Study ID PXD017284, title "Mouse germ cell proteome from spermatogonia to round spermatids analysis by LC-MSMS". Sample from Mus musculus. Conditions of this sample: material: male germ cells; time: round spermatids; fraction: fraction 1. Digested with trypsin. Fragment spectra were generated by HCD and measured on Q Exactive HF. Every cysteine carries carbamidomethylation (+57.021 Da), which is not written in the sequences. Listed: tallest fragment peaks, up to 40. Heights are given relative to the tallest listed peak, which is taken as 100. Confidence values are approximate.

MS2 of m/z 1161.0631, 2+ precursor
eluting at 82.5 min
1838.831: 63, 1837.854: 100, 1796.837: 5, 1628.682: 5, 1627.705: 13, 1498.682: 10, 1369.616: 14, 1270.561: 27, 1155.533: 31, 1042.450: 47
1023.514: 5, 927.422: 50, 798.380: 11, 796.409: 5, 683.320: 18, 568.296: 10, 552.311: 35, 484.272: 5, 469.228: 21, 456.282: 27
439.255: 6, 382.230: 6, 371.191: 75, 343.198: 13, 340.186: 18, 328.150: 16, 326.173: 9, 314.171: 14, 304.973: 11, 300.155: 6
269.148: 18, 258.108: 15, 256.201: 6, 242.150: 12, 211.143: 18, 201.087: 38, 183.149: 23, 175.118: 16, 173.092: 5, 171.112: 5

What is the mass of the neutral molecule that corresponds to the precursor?
From (m/z − 1.00728) × 2 we get 2320.112 Da.

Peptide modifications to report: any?
Yes, the peptide has deamidation on N13.

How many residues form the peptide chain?
It contains 20 residues.

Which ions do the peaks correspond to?
y1 +R (175.118), y4 +YLT (552.311), y6 +MD (798.380), y7 +E (927.422), y8 +N[Deamidated] (1042.450), y9 +L (1155.533), y10 +D (1270.561), y11 +V (1369.616), y12 +E (1498.682), y13 +E (1627.705), y15 +PL (1837.854), b2 +AE (201.087), b3 +L (314.171), b4 +G (371.191), b5 +I (484.272), a2 (173.092), a4 (343.198), a5 (456.282), internal LG (171.112), internal IP-CO (183.149), internal IP (211.143), internal ELG (300.155), internal PLE (340.186), internal PLEE (469.228), internal PLEEV (568.296), internal PLEEVD (683.320)

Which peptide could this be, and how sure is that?
AELGIPLEEVDLN[Deamidated]EMDYLTR
Certainty: very high
Competing matches: none

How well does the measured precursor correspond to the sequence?
By calculation the m/z is 1161.0645, which means an error of -1.2 ppm.

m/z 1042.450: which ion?
mz=1042.450; ion=y8; description=the last 8 residues (NEMDYLTR), charge 1+

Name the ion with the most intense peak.
Peak m/z 1837.854 -> y15: the last 15 residues (PLEEVDLNEMDYLTR), charge 1+.

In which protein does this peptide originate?
Isopentenyl-diphosphate Delta-isomerase 1 (Idi1, P58044), residues 114 to 133.